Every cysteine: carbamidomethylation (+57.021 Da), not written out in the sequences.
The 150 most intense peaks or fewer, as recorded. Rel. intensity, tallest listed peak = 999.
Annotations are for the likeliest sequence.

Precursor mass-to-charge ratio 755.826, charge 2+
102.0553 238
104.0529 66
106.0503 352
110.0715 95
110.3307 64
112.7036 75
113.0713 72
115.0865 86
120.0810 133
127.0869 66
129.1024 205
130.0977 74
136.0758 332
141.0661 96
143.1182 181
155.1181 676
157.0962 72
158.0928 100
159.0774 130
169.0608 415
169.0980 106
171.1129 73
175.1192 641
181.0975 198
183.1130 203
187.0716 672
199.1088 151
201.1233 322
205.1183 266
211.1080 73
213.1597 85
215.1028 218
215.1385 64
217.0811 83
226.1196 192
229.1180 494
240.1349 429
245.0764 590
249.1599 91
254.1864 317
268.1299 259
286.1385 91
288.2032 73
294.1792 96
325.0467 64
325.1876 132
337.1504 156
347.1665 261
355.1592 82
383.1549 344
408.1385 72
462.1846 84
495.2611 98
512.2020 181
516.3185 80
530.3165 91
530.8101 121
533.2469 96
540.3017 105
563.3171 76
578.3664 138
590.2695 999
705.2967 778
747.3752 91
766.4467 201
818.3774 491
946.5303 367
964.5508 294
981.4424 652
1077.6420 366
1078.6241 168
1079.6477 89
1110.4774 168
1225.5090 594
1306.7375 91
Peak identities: y1 175.1192; y3 347.1665; y4 533.2469; y5 590.2695; y6 705.2967; y7 818.3774; y8 981.4424; y9 1110.4774; y10 1225.5090; b2 187.0716; b3 286.1385; y1-NH3 158.0928; b2-H2O 169.0608; b3-H2O 268.1299; b4-H2O 383.1549; b5-H2O 512.2020; a1 102.0553; a2 159.0774; int(GV-CO) 129.1024; int(GV) 157.0962; int(ID-CO) 201.1233; int(VD) 215.1028; int(DE-CO) 217.0811; int(ID) 229.1180; int(DE) 245.0764; int(DEY) 408.1385; imm. Y 136.0758
Match: EGVDEYIDGWGDR
Confidence: secure, 99%
PTMs: none
Molecular formula: C65H91N17O25
Theoretical neutral mass: 1509.6372 Da
Bond coverage: 10 of 12
Organism: Cupriavidus necator
Precursor neutral mass: 1509.637 Da
Order taken from the database: E1-G2, G11-D12

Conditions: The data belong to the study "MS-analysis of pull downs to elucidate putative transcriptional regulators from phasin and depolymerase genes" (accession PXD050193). The sample under study is from Cupriavidus necator H16. Sample conditions: strain: Re2058/pCB113 (derived from H16); material: promoter pull-down eluate from crude protein extract; medium: mineral salts medium with canola oil and urea; treatment: promoter DNA pull-down. For digestion, trypsin was used. Source instrument: Q Exactive HF. The software merged each recognised isotope cluster into one peak at charge 1.